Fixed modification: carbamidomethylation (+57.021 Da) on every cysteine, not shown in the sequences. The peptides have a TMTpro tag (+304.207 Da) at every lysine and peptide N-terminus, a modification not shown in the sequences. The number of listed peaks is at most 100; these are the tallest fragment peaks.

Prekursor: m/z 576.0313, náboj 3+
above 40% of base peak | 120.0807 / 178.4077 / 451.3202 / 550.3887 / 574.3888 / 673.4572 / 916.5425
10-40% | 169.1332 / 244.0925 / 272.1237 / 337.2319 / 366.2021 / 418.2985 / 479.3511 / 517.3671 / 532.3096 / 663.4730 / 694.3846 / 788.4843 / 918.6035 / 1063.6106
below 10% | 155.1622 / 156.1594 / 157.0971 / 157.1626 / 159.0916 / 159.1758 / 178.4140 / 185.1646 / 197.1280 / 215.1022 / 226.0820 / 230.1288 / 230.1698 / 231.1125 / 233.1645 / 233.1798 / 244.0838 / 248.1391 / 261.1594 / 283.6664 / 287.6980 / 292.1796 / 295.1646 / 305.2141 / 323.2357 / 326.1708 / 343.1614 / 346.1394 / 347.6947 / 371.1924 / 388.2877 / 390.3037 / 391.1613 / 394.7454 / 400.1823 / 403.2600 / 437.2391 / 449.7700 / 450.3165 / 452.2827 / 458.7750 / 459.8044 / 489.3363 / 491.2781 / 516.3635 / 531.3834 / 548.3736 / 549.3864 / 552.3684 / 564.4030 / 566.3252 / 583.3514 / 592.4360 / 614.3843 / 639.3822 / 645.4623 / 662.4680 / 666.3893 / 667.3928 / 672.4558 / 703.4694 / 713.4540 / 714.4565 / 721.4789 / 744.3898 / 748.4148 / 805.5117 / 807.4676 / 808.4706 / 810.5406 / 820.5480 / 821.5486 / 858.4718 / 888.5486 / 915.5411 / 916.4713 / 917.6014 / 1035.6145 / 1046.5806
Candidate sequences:
1. LVGVDQFLVK (secure, 99%)
Modified residues: only the fixed ones; Error: +2.0 ppm; Matched intensity: 64%; Cleavages seen: 9 of 9; From protein: Elongation factor 2 (EEF2, P13639); Organism: Homo sapiens; Neutral mass: 1725.072 Da; Order taken from the database: none
Peak identities:
mz,ion
451.3202,y1
550.3887,y2
916.5425,b6
120.0807,imm(F)
574.3888,b3
673.4572,b4
788.4843,b5
663.4730,y3
517.3671,b2
418.2985,b1
244.0925,int DQ
1063.6106,b7
272.1237,int GVD
810.5406,y4
305.2141,tag ion
645.4623,y3-H2O
888.5486,a6
233.1645,int FL-CO
371.1924,int VGVD
390.3037,a1
261.1594,int FL
1035.6145,y6-H2O
400.1823,int GVDQ
343.1614,int VDQ
215.1022,int VD
391.1613,int DQF
157.0971,int VG
1046.5806,b7-NH3

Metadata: The sample analysed here came from Homo sapiens. Recorded for this sample: strain: HCT116; material: cell lysate; extract: soluble fraction after 48-58 °C heat gradient; multiplexed treatments: water control, O-acetyl-ADP-ribose, ADP-ribose, nicotinamide, NAD, AMP (1 mM each). For digestion, trypsin was used. These are HCD spectra acquired on Orbitrap Fusion Lumos.